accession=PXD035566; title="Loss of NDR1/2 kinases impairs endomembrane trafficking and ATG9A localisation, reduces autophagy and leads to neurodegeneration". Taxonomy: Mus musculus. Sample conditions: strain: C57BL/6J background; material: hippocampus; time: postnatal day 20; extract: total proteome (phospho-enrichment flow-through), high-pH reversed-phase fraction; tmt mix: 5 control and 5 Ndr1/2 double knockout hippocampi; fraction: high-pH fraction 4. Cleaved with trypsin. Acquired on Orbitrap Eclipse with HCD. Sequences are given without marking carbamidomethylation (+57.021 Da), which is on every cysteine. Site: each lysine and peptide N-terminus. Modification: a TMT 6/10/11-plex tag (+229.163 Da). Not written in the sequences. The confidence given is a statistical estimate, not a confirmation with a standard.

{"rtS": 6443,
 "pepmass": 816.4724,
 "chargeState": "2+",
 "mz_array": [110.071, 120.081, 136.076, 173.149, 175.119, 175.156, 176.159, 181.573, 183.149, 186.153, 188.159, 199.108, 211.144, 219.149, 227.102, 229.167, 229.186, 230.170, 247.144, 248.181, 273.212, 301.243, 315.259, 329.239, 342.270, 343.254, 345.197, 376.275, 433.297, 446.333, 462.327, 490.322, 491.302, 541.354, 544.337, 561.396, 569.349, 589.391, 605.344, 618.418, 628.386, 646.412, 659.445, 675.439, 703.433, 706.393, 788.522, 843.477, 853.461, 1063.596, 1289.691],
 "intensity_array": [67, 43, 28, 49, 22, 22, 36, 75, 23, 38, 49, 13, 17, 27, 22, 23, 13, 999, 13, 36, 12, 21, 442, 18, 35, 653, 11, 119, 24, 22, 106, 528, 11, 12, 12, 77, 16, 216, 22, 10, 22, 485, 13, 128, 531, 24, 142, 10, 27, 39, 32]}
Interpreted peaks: immonium F = 120.081 | cleaved tag = 230.170 | a1 = 315.259 | b1 = 343.254 | y1 = 376.275 | y2 = 491.302 | a3 = 541.354 | b3 = 569.349 | y3 = 605.344 | y4 = 706.393 | y5 = 853.461 | y7 = 1063.596 | y9 = 1289.691
Sequence: LPEPLFTNDK 0.99
PTMs: only the fixed ones
Chemical formula: C70[13C]8H124N14[15N]2O21
Error: -2.1 ppm
Source protein: Rho GTPase-activating protein 21 (Arhgap21, Q6DFV3)
Residues: 1224-1233
Neutral mass: 1630.930 Da